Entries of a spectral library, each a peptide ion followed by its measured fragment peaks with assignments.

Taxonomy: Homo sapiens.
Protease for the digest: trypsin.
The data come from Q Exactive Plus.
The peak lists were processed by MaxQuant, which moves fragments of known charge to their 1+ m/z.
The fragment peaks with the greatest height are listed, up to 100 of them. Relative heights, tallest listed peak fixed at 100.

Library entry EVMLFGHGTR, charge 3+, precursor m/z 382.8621
102.055=4[a1]  104.053=29[imm(M)]
110.071=9[imm(H)]  120.081=15[imm(F)]
129.102=7  130.086=1
138.091=3  147.112=6
155.118=3  156.102=1
158.798=1  169.133=1
172.116=5  175.119=6[y1]
180.101=8  183.113=38
187.107=11  195.088=2[int(GH)]
200.139=4  201.123=24[a2]
203.121=2  211.108=3[b2-H2O]
215.102=2  217.137=29[int(ML-CO)]
229.118=2[b2]  233.165=8
235.627=24[y4++]  245.131=8[int(ML)]
246.618=5  261.127=4
276.161=3  301.187=7
328.666=4[y6-H2O++]  331.186=2
333.188=15[y3]  342.150=7[b3-H2O]
385.207=2[y7-H2O++]  389.244=3
438.248=1  450.726=1[y8-H2O++]
470.247=7[y4]  502.323=4
503.323=7  527.268=56[y5]
534.301=3  538.299=6
551.330=6  565.320=4
586.361=2  635.163=2
649.358=2  650.360=10
662.369=14  674.336=100[y6]
699.446=8  763.441=11
787.419=46[y7]  870.457=6
918.459=20[y8]  1080.557=2
Probability correct: 99%